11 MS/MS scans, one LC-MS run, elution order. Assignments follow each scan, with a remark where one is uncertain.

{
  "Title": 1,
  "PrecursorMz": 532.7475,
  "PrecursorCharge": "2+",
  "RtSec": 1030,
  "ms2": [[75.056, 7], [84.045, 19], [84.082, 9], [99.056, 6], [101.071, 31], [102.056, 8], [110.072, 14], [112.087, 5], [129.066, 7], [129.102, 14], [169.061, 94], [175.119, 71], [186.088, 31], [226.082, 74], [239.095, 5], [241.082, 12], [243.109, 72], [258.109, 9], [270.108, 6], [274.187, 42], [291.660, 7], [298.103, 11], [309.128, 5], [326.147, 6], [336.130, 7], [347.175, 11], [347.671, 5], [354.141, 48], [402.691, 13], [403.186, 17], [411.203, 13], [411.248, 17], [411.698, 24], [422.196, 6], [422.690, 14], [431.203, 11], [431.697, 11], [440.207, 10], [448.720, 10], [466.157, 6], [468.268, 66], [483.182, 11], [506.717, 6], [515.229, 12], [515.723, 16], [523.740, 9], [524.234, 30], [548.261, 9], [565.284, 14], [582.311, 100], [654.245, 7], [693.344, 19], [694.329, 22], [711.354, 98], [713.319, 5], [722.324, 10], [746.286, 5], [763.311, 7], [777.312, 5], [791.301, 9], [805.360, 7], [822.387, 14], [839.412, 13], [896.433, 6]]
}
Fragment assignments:
Imm-E-H2O: 84.045
Imm-Q: 101.071
Imm-E: 102.056
Imm-H: 110.072
Imm-R-NH3: 112.087
b2: 169.061
y1: 175.119
int. GQ: 186.088
b3: 226.082
int. QE: 258.109
y2: 274.187
y5(2+): 291.660
int. NGH: 309.128
a4: 326.147
b4-H2O: 336.130
y6-H2O(2+): 347.175
y6-NH3(2+): 347.671
b4: 354.141
y7-H2O(2+): 411.203
y3: 411.248
y7-NH3(2+): 411.698
y8-NH3(2+): 440.207
y8(2+): 448.720
b5-NH3: 466.157
y4: 468.268
b5: 483.182
precursor-H2O(2+): 523.740
precursor-NH3(2+): 524.234
y5-NH3: 565.284
y5: 582.311
b7: 654.245
y6-H2O: 693.344
y6-NH3: 694.329
y6: 711.354
a8: 763.311
b8: 791.301
y7-NH3: 822.387
y7: 839.412
y8: 896.433
Putative IDs:
1. AN[Ammonia-loss]GQENGHVR (0.65)
2. ANGQ[Ammonia-loss]ENGHVR (0.05)
3. another sequence or form (0.30)
The peaks do not settle the modification site.
Observed mass: 1063.480 Da

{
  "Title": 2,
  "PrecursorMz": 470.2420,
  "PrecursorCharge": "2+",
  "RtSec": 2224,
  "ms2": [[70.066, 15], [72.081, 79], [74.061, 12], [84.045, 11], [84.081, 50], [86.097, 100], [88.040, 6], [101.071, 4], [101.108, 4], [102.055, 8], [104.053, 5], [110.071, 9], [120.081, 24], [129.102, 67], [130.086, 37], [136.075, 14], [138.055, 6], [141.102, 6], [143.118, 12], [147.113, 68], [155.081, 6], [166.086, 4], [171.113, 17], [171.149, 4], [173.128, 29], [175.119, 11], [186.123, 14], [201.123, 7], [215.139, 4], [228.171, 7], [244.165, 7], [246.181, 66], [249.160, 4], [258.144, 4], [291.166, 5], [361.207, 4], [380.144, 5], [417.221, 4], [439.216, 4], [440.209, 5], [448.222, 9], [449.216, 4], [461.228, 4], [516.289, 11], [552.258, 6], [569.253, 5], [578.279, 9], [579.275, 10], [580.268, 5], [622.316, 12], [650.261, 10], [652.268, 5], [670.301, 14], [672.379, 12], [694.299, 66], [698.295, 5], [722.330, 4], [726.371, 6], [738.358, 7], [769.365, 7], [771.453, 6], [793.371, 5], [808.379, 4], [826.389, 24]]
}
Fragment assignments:
Imm-V: 72.081
Imm-T: 74.061
Imm-K-NH3: 84.081
Imm-L/I: 86.097
Imm-D: 88.040
Imm-K: 101.108
y1-H2O: 129.102
y1-NH3: 130.086
a2: 143.118
y1: 147.113
b2: 171.113
int. VT-CO: 173.128
int. VT: 201.123
y2-H2O: 228.171
y2: 246.181
int. GVT: 258.144
y3: 361.207
y5: 569.253
b6: 579.275
y6: 670.301
b7: 694.299
y7: 769.365
b8: 793.371
y8-H2O: 808.379
y8: 826.389
Putative IDs:
1. LGVTADDVK and a sodium ion in place of a proton (+21.982 Da), position not fixed by the fragments (0.90)
From protein: Malate dehydrogenase, cytoplasmic (Mdh1, P14152); Observed mass: 938.469 Da

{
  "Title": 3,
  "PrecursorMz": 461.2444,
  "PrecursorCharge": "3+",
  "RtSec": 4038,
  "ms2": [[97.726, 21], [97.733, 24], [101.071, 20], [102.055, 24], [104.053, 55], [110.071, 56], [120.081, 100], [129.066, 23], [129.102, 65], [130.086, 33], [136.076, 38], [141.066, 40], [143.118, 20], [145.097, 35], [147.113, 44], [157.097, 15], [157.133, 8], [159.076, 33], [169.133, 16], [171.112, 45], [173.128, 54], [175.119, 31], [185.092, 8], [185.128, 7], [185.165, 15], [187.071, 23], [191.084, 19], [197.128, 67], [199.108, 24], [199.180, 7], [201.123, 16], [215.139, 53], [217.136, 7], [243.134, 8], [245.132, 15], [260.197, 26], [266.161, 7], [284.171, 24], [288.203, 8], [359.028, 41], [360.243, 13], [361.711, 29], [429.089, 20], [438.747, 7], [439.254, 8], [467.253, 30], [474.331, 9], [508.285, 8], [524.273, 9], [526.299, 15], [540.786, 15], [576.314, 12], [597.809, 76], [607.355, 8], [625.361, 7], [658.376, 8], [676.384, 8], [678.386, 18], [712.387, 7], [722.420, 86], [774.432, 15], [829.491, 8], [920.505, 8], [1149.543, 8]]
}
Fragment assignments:
a1: 102.055
Imm-M: 104.053
Imm-H: 110.071
y1-H2O: 129.102
y1-NH3: 130.086
y1: 147.113
a2: 215.139
b2: 243.134
y2-H2O: 266.161
y2: 284.171
y6(2+): 361.711
int. PVEL: 439.254
y4-H2O: 508.285
int. PTPVE: 524.273
y4: 526.299
int. PVELH: 576.314
y5-H2O: 607.355
y5: 625.361
y6: 722.420
y8: 920.505
Putative IDs:
1. EIMSPTPVELHK picked at isotope +1 (0.99)
From protein: Glutamate receptor-interacting protein 1 (Grip1, Q925T6); Observed mass: 1380.711 Da (M+1 peak); Residues the ladder does not order: E1-I2, M3-S4, P5-T6, E9-L10

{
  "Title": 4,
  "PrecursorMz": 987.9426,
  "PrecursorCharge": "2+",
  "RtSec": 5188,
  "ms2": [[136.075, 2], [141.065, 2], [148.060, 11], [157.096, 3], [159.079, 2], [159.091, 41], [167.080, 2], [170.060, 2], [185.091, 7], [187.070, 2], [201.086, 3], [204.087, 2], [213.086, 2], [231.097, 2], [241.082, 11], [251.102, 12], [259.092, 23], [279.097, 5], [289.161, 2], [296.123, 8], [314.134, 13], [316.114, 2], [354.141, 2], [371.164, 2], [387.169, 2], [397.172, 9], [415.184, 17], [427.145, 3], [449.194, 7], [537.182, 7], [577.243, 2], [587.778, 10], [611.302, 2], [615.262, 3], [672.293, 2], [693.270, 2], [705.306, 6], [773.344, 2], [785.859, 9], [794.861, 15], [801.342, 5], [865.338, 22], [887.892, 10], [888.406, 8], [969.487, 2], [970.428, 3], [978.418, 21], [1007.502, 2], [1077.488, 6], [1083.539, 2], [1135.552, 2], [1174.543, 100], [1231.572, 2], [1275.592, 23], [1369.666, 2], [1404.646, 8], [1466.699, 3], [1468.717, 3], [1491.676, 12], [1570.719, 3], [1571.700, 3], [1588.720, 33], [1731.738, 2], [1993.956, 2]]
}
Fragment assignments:
int. PS-CO: 157.096
Imm-W: 159.091
int. PS-H2O: 167.080
int. PS: 185.091
b2: 201.086
int. ET-H2O: 213.086
int. ET: 231.097
y3: 289.161
int. PSE-H2O: 296.123
int. PSE: 314.134
b3: 387.169
int. PSET: 415.184
y4: 449.194
y5: 577.243
y10(2+): 587.778
int. PSETPV: 611.302
y6: 705.306
a7: 773.344
y14-H2O(2+): 785.859
y14(2+): 794.861
b7: 801.342
y7: 865.338
y15(2+): 887.892
y8: 978.418
y9: 1077.488
y10: 1174.543
y11: 1275.592
y12: 1404.646
y13: 1491.676
y14-H2O: 1570.719
y14-NH3: 1571.700
y14: 1588.720
Putative IDs:
1. AEWPSETPVLC[Carbamidomethyl]QQC[Carbamidomethyl]GGR (0.99)
From protein: (E3-independent) E2 ubiquitin-conjugating enzyme UBE2O (Ube2o, Q6ZPJ3); Observed mass: 1973.871 Da; Residues the ladder does not order: A1-E2, G15-R17

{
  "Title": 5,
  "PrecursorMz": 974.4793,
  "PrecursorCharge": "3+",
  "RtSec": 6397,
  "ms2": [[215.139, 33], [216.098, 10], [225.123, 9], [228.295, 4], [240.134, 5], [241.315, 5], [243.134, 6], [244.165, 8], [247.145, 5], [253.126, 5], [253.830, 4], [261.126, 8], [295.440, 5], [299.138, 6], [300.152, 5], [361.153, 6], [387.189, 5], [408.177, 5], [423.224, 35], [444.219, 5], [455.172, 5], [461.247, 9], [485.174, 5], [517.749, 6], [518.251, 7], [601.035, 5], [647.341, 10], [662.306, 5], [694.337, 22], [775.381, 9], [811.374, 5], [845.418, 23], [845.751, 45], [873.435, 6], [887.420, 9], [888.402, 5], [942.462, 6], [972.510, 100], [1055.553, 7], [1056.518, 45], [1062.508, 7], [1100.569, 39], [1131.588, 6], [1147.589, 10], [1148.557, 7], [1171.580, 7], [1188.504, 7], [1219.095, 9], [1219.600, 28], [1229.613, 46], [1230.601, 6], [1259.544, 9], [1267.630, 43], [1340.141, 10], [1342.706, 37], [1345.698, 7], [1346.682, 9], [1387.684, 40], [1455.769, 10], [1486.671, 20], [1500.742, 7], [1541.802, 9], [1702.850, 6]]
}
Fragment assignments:
a2: 215.139
b2-H2O: 225.123
b2: 243.134
b3: 300.152
b4: 387.189
int. PPLD: 423.224
y5: 662.306
y11(2+): 694.337
y6: 775.381
y17(2+): 1056.518
b21-H2O(2+): 1171.580
y20(2+): 1219.095
y20(2+) M+1: 1219.600
y21(2+): 1267.630
y11: 1387.684
y12: 1500.742
Putative IDs:
1. EIGSPPLDPTEHFLPEEEKLTEQER picked at isotope +1 (0.90)
From protein: KIF-binding protein (Kifbp, Q6ZPU9); Observed mass: 2920.416 Da (M+1 peak); Residues the ladder does not order: E1-I2, P6-D8, P9-F13, P15-K19, T21-R25

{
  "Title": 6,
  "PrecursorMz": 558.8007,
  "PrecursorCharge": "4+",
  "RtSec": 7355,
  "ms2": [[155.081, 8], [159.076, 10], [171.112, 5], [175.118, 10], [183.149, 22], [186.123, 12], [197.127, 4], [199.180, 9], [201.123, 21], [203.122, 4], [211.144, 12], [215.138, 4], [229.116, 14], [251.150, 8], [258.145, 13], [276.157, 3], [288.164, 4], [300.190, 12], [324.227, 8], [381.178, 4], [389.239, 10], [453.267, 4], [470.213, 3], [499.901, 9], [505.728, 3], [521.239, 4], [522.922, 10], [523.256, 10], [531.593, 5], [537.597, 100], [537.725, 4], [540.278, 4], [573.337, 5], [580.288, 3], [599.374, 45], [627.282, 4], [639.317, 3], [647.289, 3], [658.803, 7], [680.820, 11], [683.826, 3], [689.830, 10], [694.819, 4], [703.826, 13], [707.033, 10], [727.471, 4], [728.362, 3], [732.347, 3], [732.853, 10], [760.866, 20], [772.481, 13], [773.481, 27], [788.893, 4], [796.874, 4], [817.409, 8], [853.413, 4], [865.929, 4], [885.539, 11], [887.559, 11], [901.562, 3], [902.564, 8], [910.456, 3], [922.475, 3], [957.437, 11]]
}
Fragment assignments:
b2: 171.112
y2-H2O: 258.145
y2: 276.157
y5(2+): 300.190
y3: 389.239
y15(3+): 580.288
y5: 599.374
y19(3+): 707.033
y6: 727.471
b15(2+): 817.409
b16(2+): 865.929
b17(2+): 922.475
Putative IDs:
1. IGPILDNSTLQSEVKPILEK + a calcium ion in place of two protons (+37.947 Da) (site open) (0.40)
2. another sequence or form (0.60)
Observed mass: 2231.174 Da

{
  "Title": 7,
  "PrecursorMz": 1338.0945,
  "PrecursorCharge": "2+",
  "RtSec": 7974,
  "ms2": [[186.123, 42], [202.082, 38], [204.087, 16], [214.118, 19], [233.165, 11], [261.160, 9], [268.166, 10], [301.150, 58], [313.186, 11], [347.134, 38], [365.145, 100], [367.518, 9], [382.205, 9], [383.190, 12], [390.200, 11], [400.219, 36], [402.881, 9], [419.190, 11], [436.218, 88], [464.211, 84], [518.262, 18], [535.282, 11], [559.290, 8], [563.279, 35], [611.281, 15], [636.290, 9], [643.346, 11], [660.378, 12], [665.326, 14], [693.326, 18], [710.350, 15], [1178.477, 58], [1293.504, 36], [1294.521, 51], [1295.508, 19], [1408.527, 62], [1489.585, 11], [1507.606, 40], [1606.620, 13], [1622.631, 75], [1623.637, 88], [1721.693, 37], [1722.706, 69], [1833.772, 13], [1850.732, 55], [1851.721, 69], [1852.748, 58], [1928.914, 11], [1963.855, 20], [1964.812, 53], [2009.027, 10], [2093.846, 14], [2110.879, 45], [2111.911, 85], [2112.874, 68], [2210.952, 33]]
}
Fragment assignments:
int. SNV: 301.150
int. NVV: 313.186
b3-H2O: 347.134
b3: 365.145
int. FLE: 390.200
int. SNVV: 400.219
a4: 436.218
b4: 464.211
a5: 535.282
b5: 563.279
b6-NH3: 693.326
b6: 710.350
y12: 1295.508
y15-H2O: 1606.620
y17: 1852.748
y19: 2112.874
Putative IDs:
1. YSNVVFLEVDVDDCQDVAADCEVK (0.90)
From protein: Thioredoxin (Txn, P10639); Observed mass: 2674.174 Da; Residues the ladder does not order: Y1-N3, E8-D12, D13-K24

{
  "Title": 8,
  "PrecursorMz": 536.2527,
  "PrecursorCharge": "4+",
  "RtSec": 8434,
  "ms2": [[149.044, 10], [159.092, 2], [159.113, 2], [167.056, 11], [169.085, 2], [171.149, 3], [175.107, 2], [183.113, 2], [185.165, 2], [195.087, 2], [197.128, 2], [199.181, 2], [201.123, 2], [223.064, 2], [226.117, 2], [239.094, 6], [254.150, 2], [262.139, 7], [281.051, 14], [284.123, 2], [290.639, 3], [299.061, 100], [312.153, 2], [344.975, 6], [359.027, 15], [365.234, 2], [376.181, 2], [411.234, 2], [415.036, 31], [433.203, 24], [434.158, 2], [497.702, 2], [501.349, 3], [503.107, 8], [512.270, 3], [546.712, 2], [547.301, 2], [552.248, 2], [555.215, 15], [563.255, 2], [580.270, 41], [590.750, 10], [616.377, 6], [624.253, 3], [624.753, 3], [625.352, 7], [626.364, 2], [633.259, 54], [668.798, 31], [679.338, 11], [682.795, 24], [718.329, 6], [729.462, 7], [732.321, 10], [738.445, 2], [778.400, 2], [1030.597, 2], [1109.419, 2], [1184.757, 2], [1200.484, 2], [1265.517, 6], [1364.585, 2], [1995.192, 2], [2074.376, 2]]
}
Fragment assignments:
y2: 262.139
y5(2+): 290.639
y3: 376.181
y4: 433.203
y5: 580.270
y6: 679.338
y7: 778.400
b10: 1109.419
b12: 1265.517
b13: 1364.585
Putative IDs:
1. GMSLNLEPDNVGVVVFGNDK + a calcium ion in place of two protons (+37.947 Da) (site open) (0.40)
2. another sequence or form (0.60)
Observed mass: 2140.982 Da

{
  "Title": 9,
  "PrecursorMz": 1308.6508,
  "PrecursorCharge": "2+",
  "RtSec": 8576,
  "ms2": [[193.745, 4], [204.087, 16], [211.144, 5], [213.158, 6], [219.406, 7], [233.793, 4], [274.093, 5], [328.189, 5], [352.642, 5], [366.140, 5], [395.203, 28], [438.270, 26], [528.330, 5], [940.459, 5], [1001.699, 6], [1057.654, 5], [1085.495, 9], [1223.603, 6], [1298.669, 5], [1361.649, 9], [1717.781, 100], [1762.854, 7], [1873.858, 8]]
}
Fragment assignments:
b2: 213.158
y3: 395.203
y9: 1085.495
y11: 1361.649
y15: 1717.781
y17: 1873.858
Putative IDs:
1. VLLTSIDGVPGSDYINANYIDGYR picked at isotope +1 (0.90)
From protein: Receptor-type tyrosine-protein phosphatase F (Ptprf, A2A8L5); Observed mass: 2615.287 Da (M+1 peak); Residues the ladder does not order: V1-L2, L3-D7, G8-V9, P10-D13, Y14-I15, N16-D21, G22-R24

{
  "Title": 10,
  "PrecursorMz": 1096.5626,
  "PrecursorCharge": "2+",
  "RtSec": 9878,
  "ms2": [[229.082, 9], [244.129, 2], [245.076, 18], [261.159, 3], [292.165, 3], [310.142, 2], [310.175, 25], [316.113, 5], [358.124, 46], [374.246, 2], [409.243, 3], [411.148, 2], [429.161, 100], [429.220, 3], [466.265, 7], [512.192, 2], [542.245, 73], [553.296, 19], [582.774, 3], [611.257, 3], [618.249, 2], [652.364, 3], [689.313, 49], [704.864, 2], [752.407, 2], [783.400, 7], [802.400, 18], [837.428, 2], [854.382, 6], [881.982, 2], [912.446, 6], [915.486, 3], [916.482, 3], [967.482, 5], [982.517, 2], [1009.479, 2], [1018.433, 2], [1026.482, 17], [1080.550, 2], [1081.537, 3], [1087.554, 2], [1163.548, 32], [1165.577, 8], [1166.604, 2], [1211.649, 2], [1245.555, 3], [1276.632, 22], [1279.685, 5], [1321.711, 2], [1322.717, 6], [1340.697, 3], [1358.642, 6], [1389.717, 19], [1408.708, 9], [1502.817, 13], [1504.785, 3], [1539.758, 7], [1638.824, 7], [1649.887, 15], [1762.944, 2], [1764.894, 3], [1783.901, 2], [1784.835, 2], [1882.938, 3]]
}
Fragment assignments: no assignments
Putative IDs: no confident match
Observed mass: 2191.111 Da

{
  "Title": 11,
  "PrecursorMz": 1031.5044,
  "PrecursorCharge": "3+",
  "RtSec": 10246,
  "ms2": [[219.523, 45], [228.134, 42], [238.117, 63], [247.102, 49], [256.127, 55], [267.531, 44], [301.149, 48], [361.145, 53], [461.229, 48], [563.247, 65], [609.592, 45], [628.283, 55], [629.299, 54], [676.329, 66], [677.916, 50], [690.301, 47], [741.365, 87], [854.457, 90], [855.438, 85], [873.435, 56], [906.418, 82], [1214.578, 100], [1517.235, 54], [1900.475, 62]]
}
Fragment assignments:
int. PAS-H2O: 238.117
y2: 247.102
int. PAS: 256.127
b3: 301.149
y3: 361.145
b5: 563.247
int. PASWW: 628.283
b6: 676.329
int. PASWWI: 741.365
b8: 906.418
y10: 1214.578
Putative IDs:
1. SNVDFLETPELTSTMLVPASWWILNNN picked at isotope +1 (0.90)
From protein: N-terminal EF-hand calcium-binding protein 1 (Necab1, Q8BG18); Observed mass: 3091.491 Da (M+1 peak); Residues the ladder does not order: S1-V3, D4-F5, E7-T8, P9-V17, P18-L24

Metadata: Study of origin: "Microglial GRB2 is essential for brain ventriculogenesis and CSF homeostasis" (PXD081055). Organism(s): Mus musculus. The study asks how loss of the adaptor protein GRB2 in microglia affects brain development and cerebrospinal fluid homeostasis. Whole brains from control (Grb2 fl/fl) mice and hydrocephalic mice with microglia-specific Grb2 deletion (Cx3cr1-Cre Grb2 fl/fl) were compared by label-free proteomics. Conditions of this sample: material: whole brain; genotype: microglia-specific Grb2 knockout (Cx3cr1-Cre Grb2 fl/fl); health: hydrocephalus. Digestion of the proteins employed trypsin. Mass spectrometer Q Exactive Plus, fragmentation HCD.